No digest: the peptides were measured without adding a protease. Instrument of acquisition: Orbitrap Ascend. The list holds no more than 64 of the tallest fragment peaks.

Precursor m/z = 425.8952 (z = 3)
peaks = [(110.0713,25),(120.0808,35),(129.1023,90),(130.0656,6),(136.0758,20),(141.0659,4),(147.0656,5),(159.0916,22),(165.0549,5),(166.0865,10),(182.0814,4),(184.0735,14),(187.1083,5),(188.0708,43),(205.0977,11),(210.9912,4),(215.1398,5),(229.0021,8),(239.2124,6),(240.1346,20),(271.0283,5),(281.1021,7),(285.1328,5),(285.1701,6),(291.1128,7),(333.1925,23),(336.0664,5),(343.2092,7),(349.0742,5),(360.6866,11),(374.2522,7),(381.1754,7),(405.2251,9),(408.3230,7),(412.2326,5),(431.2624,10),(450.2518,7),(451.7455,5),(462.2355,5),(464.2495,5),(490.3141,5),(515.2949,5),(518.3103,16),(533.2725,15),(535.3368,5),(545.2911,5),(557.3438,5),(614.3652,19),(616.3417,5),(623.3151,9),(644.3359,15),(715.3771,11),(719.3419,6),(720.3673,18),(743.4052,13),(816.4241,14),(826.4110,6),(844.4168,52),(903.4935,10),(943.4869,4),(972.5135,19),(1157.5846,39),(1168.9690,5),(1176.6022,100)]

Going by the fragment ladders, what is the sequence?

A precursor at m/z 425.8952 with charge 3+ means a neutral mass of 1274.664 Da.

For the y series, read from the C-terminus and start from water plus a proton (19.018):
y1 205.0977: +186.0799 = W
y2 333.1925: +128.0948 = K
y3 462.2355: +129.0430 = E
y4 533.2725: +71.0370 = A
y? 719.3419: +186.0694 = tentatively W, or A + D, or E + G, order unknown
y? 1176.6022: +457.2603 = an unread stretch
Gap between the last y ion and the whole peptide (MH+): 99.07 = V

b fragments, read from the N-terminus, starting with one proton (1.007):
b2 187.1083: +186.1010 = tentatively S + V, order unknown
b3 343.2092: +156.1009 = R
b5 557.3438: +214.1346 = tentatively L/I + T, order unknown
b6 614.3652: +57.0214 = G
b7 743.4052: +129.0400 = E
b9 943.4869: +200.0817 = tentatively A + E, or C + P, order unknown
Last b -> MH+ - H2O (whole peptide): 314.17 = tentatively K + W, order unknown

The complement of y 1176.6022 lies 87.03 from b 187.1083: S

Partial sequence: VSR{214.1346}GEAEKW.

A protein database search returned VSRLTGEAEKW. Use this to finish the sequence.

214.1346 = LT (calculated 214.132)
Whole peptide: calculated 1274.662 Da, measured 1274.664.

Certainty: 99%
Fragment matches: {"imm W": 159.09, "b2": 187.11, "y1": 205.10, "y2": 333.19, "b3": 343.21, "y3": 462.24, "y4": 533.27, "y9 2+": 545.29, "b5": 557.34, "b6": 614.37, "y6": 719.34, "b7": 743.41, "b9": 943.49, "y10": 1176.60}